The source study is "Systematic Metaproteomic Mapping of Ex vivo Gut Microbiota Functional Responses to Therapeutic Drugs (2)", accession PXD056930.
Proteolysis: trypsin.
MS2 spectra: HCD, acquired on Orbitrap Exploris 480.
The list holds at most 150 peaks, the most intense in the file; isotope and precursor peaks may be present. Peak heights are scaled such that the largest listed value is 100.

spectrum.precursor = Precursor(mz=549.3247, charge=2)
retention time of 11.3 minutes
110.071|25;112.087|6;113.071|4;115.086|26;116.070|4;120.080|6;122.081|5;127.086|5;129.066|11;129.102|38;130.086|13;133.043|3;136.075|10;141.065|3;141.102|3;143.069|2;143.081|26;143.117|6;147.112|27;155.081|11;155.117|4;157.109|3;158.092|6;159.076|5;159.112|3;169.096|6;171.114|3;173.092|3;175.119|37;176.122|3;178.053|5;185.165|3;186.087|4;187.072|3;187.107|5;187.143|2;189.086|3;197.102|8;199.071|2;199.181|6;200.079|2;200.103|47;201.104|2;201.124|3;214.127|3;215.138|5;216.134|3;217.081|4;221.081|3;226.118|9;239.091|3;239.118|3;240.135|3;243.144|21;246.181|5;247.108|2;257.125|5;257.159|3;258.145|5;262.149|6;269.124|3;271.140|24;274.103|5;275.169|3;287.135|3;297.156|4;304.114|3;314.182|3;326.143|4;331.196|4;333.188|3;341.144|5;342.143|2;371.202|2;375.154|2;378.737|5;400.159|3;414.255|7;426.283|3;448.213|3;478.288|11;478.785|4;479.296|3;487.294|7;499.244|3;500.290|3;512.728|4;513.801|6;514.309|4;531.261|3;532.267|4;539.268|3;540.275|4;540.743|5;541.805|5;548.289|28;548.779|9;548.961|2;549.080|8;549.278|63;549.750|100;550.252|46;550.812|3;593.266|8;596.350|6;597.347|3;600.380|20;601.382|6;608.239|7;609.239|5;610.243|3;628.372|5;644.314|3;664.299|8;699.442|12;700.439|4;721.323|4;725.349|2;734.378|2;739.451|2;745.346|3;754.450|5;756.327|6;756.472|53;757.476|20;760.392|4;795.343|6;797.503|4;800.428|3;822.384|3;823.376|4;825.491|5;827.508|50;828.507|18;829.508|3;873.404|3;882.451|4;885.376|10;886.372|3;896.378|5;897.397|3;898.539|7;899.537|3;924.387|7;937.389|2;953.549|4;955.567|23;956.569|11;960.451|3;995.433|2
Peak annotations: 147.112 -> y1, 331.196 -> y3, 487.294 -> y4, 600.380 -> y5, 699.442 -> y6, 756.472 -> y7, 378.737 -> y7++, 827.508 -> y8, 414.255 -> y8++, 898.539 -> y9, 955.567 -> y10, 478.288 -> y10++, 513.801 -> y11++, 143.081 -> b2, 200.103 -> b3, 271.140 -> b4, 129.102 -> y1-H2O, 130.086 -> y1-NH3, 216.134 -> y2-H2O, 739.451 -> y7-NH3, 115.086 -> a2, 243.144 -> a4, 129.066 -> internal AG, 257.125 -> internal GAAG, 426.283 -> internal GVIR, 112.087 -> immonium R-NH3, 201.104 -> b3 13C, 601.382 -> y5 13C, 757.476 -> y7 13C, 828.507 -> y8 13C, 829.508 -> y8 13C2, 899.537 -> y9 13C, 956.569 -> y10 13C
Peptide matches:
* AAGAAGVIRPSK, 0.99
Modifications: none | Monoisotopic mass: 1096.6353 Da | Bond coverage: 10 of 11 | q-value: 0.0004 | Observed mass: 1096.635 Da | Order not fixed by the main ion series: P10-S11
Apparently also in the isolation window: GREYSAMER, charge 2, m/z 549.75; its peaks: 175.119 -> y1, 593.266 -> b5, 664.299 -> b6, 756.327 -> y6, 795.343 -> b7, 885.376 -> y7, 924.387 -> b8